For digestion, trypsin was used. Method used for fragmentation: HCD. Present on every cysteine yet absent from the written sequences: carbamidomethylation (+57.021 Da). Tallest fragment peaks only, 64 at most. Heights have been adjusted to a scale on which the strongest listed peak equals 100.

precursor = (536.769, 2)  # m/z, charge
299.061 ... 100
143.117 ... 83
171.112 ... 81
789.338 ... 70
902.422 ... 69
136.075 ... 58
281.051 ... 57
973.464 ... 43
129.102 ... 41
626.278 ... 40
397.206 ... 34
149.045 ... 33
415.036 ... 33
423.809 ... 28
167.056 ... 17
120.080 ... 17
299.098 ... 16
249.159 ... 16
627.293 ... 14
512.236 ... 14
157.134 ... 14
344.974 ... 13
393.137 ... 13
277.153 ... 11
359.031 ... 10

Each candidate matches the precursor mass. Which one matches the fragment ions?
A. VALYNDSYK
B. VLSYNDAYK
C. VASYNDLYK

A.

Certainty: 99%
Ions assigned:
397.206  y3
512.236  y4
626.278  y5
789.338  y6
902.422  y7
973.464  y8
171.112  b2
129.102  y1-H2O
143.117  a2
249.159  int. LY-CO
277.153  int. LY
393.137  int. YND
136.075  imm(Y)